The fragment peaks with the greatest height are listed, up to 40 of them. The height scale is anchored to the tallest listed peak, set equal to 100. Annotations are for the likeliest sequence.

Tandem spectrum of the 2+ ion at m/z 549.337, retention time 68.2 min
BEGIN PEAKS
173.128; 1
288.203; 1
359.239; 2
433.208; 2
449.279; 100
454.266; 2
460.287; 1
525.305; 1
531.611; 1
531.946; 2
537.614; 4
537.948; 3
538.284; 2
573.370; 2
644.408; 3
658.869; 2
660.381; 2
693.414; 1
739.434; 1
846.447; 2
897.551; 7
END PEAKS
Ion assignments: 449.279 is y9^2+, 897.551 is y9, 644.408 is y6, 454.266 is b5, 359.239 is y3, 573.370 is y5, 173.128 is a2, 288.203 is y2, 739.434 is b8, 460.287 is y4, 525.305 is b6
Candidates, best first:
1) SIPGVAITAIR, near certain
Monoisotopic mass: 1096.6604 Da
Share of listed intensity explained: 85%
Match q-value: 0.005

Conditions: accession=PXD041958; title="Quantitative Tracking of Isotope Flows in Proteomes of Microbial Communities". Experimental condition: organism: acid mine drainage microbial community; material: biofilm; time: time point 0; setting: laboratory bioreactor, 40 °C, aerobic. enzyme=trypsin. Note that the data were acquired on LTQ Orbitrap Velos with CID fragmentation.